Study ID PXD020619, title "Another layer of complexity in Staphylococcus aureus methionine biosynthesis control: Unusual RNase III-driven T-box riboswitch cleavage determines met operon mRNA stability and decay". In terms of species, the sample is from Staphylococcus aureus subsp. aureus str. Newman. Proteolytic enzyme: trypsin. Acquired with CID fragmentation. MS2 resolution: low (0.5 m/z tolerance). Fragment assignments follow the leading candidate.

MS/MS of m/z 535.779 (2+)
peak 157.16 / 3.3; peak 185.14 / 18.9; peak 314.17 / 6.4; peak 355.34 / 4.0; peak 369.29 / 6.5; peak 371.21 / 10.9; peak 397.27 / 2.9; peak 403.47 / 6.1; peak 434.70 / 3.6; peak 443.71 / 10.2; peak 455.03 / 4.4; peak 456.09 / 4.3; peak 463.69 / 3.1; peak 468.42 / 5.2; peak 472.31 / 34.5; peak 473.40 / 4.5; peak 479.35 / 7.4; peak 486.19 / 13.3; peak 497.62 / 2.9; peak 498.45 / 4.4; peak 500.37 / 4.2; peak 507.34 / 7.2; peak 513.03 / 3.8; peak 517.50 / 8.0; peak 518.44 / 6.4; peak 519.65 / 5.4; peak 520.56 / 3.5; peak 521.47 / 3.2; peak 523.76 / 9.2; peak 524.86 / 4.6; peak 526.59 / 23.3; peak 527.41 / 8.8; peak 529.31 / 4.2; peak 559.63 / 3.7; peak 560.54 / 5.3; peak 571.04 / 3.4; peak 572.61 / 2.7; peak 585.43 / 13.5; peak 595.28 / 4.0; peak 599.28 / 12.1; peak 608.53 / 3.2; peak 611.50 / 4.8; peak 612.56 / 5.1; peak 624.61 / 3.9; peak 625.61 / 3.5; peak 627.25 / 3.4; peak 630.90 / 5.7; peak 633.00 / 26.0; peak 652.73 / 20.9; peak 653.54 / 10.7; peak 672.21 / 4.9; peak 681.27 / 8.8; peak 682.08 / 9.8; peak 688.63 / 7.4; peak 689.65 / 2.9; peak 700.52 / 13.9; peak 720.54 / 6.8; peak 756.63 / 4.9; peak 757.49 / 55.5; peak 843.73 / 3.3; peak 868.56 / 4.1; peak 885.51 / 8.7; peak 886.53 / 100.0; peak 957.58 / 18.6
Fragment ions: {"472.31": "y3 +TWR(+10)", "585.43": "y4 +I", "757.49": "y6 +GD", "886.53": "y7 +E", "443.71": "y7^2", "957.58": "y8 +A", "314.17": "b3 +IAE", "486.19": "b5 +GD", "599.28": "b6 +I", "468.42": "b5-H2O", "157.16": "a2", "185.14": "y1 or b2", "371.21": "y2 or b4", "700.52": "y5 or b7", "473.40": "y3 13C"}
Peptide matches:
  IAEGDITWR(+10)	near certain, 99%
PTMs: a heavy SILAC label on R9
Elemental formula: C41[13C]6H73N9[15N]4O15
Explained intensity: 51%
Backbone bonds with an ion: 5 of 8
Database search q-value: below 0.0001